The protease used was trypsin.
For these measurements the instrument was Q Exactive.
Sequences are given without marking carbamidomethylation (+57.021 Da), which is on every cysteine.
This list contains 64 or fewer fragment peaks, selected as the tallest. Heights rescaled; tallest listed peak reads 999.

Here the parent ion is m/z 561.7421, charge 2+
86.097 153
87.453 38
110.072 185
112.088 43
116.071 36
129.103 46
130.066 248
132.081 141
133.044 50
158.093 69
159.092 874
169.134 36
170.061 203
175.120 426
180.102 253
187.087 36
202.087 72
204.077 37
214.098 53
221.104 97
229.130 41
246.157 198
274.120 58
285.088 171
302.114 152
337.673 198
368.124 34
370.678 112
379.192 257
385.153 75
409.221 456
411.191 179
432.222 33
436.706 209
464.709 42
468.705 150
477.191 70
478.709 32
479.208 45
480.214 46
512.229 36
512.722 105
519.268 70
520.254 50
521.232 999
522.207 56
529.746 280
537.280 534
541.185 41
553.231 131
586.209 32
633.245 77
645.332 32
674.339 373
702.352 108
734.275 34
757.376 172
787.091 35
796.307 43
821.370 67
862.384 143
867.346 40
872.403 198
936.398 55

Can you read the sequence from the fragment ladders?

Precursor: m/z 561.7421; charge: 2+; neutral mass: 1121.470 Da.

The y ions, taken from the C-terminus, build up from water plus a proton (19.018):
y1 175.120: +156.102 = R
y2 246.157: +71.037 = A
y3 409.221: +163.064 = Y
y4 537.280: +128.059 = Q
y5 674.339: +137.059 = H
y6 821.370: +147.031 = M(+15.99)
y7 936.398: +115.028 = D
Whole peptide (MH+) minus the last y ion: 186.08 = W

b ladder, read from the N-terminal end, beginning with a proton (1.007):
b2 302.114: +301.107 = a mass that would fit D + W
b4 586.209: +284.095 = a mass that would fit H + M(+15.99)

The peptide comes out as WDM[+15.9949]HQYAR, calculated mass 1121.471 Da.

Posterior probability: 99%
Explained peaks:
110.072: immonium H
112.088: immonium R-NH3
158.093: y1-NH3
159.092: immonium W
175.120: y1
229.130: y2-NH3
246.157: y2
274.120: a2
302.114: b2
337.673: y5++
379.192: y6-CH4SO++
385.153: b3-CH4SO
409.221: y3
411.191: y6++
436.706: y7-CH4SO++
468.705: y7++
519.268: y4-H2O
520.254: y4-NH3
529.746: precursor-CH4SO++
537.280: y4
553.231: precursor-NH3++
586.209: b4
674.339: y5
757.376: y6-CH4SO
821.370: y6
872.403: y7-CH4SO
936.398: y7